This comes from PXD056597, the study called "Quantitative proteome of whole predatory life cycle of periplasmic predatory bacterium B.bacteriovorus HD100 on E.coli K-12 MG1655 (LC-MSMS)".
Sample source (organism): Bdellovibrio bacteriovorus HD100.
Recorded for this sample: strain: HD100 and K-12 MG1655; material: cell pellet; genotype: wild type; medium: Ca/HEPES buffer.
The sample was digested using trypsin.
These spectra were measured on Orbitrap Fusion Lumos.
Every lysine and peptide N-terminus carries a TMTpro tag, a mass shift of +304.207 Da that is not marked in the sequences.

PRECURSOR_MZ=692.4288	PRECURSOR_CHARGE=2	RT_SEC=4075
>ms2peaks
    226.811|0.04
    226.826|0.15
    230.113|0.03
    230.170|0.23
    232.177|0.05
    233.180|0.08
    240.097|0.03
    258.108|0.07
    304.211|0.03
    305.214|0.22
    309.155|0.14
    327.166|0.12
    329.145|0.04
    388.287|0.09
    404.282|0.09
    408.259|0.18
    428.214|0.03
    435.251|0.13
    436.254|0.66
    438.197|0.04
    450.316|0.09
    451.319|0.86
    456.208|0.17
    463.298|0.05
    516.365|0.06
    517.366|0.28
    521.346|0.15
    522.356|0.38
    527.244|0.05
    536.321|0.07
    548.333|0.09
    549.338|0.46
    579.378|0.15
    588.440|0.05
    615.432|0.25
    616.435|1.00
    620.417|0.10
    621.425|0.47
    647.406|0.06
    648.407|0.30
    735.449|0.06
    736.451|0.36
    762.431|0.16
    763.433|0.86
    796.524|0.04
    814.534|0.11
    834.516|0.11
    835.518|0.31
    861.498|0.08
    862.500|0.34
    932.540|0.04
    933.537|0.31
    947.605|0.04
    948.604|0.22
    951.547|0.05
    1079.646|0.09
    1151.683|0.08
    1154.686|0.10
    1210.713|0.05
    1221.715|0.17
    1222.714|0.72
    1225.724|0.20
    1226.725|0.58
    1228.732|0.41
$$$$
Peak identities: 451.319: y1; 522.356: y2; 621.425: y3; 736.451: y4; 835.518: y5; 948.604: y6; 436.254: b1; 549.338: b2; 648.407: b3; 763.433: b4; 862.500: b5; 933.537: b6; 408.259: a1; 521.346: a2; 620.417: a3; 305.214: whole tag
Top hit: MLVDVAK 60%; MIVDVAK 35%
The sequence fits with Ile and with Leu.
Precursor neutral mass: 1382.843 Da